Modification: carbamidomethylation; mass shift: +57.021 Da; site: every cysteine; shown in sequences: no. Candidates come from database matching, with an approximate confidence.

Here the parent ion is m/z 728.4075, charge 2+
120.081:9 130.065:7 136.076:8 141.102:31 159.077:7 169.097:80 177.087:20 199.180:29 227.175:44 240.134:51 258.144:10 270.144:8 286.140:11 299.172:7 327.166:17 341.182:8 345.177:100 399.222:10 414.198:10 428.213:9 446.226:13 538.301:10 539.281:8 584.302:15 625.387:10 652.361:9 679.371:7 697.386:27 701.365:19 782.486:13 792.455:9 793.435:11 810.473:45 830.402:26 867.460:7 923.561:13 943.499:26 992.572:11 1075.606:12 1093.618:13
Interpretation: LLIGQDGILSTPAAS
Estimated confidence: very strong, 99%
Calculated mass: 1454.7981 Da | Intensity explained: 76% | Bonds covered: 7 of 14 | Source protein: Phosphoglucomutase (SMACR_04221, A0A8S8ZTC5) | Location: 83-97 | Taxon: Sordaria macrospora | Observed mass: 1454.800 Da | Specificity: one end was not made by the enzyme | Residues whose order the peaks leave open: I3-G7, P12-A13, A14-S15
Peak identities:
int(PA-CO) 141.102
y2-H2O 159.077
int(PA) 169.097
y2 177.087
a2 199.180
b2 227.175
int(PAA) 240.134
int(TPA) 270.144
int(DGI) 286.140
int(IGQ) 299.172
y4-H2O 327.166
int(TPAA) 341.182
y4 345.177
int(DGIL) 399.222
int(IGQD) 414.198
y5-H2O 428.213
y5 446.226
b7-H2O 679.371
b7 697.386
b8-H2O 792.455
b8-NH3 793.435
b8 810.473
b9 923.561
b10-H2O 992.572
b11-H2O 1093.618

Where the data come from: The specimen is from Sordaria macrospora. Recorded for this sample: strain: R19027 (wild type); genotype: wild type; genome: PRJNA391581; material: mycelium; time: 7 days; medium: BMM liquid medium; method: trypsin digestion, pH 8. Enzymatic digestion was performed using trypsin.